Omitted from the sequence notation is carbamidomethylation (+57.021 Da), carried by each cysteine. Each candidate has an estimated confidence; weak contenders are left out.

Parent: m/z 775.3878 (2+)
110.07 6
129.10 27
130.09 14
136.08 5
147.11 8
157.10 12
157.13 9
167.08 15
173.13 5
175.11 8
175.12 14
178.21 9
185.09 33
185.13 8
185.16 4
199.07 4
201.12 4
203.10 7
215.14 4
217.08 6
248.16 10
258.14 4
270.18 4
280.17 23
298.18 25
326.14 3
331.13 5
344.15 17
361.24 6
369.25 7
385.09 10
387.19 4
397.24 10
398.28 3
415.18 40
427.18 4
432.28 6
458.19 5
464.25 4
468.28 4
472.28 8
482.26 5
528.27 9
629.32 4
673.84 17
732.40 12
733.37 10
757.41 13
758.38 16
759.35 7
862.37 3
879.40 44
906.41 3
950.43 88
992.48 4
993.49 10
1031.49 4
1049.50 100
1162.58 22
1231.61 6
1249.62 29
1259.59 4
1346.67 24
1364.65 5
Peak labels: none
Leading candidate: not identified

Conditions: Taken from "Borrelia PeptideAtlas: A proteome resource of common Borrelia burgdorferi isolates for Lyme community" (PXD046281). The specimen is from Borreliella burgdorferi. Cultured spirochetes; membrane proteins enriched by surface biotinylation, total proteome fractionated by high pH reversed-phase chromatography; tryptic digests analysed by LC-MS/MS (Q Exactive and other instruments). The sample: run type: fraction series; strain: B31-5A4; extract: total proteome, high pH reversed-phase fractionation; fraction: fraction 5.